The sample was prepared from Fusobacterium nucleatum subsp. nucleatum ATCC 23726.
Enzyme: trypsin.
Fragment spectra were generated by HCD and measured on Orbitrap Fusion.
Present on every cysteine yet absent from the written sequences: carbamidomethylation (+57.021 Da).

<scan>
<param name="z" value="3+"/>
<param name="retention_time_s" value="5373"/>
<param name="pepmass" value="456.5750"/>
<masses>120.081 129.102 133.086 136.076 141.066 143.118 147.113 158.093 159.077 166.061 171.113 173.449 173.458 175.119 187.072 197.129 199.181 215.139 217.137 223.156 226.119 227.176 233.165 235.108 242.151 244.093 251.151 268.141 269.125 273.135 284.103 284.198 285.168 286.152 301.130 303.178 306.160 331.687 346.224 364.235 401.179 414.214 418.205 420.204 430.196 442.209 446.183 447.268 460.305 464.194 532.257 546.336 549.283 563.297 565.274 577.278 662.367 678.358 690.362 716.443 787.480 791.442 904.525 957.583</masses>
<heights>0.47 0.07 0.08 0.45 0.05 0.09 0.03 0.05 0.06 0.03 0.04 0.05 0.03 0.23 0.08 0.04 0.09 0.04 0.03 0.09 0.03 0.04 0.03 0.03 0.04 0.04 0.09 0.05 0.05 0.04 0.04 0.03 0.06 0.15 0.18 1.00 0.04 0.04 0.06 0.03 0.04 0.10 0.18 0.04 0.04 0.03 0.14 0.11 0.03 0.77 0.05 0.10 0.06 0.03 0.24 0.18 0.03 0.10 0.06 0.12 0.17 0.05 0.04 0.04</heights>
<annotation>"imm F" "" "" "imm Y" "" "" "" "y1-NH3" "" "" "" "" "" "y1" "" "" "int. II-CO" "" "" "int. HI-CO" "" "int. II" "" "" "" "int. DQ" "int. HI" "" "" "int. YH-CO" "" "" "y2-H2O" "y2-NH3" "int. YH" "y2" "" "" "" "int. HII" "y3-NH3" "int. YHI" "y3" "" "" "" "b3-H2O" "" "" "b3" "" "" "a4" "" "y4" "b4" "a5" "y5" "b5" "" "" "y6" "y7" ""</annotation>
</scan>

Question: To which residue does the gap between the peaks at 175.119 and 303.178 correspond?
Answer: A gap of 128.059 fits glutamine (Q), residue mass 128.059.

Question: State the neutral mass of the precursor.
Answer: It comes to 1366.703 Da, via (m/z − 1.00728) × 3.

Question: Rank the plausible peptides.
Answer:
#1 YYHIILFDQR: probable
#2 YHYIILFDQR: outside chance